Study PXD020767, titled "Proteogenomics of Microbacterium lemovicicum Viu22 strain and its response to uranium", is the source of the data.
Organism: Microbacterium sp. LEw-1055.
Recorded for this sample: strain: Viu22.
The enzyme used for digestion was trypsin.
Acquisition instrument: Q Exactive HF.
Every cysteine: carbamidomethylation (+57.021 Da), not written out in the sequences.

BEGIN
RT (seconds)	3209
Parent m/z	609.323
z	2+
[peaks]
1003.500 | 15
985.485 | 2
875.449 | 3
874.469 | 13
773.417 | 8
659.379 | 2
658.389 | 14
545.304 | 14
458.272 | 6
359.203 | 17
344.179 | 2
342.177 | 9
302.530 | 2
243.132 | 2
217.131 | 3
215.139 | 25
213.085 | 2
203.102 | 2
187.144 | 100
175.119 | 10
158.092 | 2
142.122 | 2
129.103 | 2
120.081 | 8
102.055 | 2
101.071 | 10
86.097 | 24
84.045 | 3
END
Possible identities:
#1 TLETDLSVPSR | 0.99
Mods: none; Elemental formula: C51H88N14O20; Cleavages seen: 8 of 10; Measured neutral mass: 1216.631 Da; Order not fixed by the main ion series: T1-L2, P9-S10
Peak labels: y_1+ +R (175.12); y_3+ +PS (359.20); y_4+ +V (458.27); y_5+ +S (545.30); y_6+ +L (658.39); y_7+ +D (773.42); y_8+ +T (874.47); y_9+ +E (1003.50); b_2+ +TL (215.14); b_3+ +E (344.18); y_1-NH3+ (158.09); y_3-NH3+ (342.18); y_9-H2O+ (985.49); a_2+ (187.14); LE internal (243.13); imm E-H2O (84.05); imm L/I (86.10); imm E (102.06)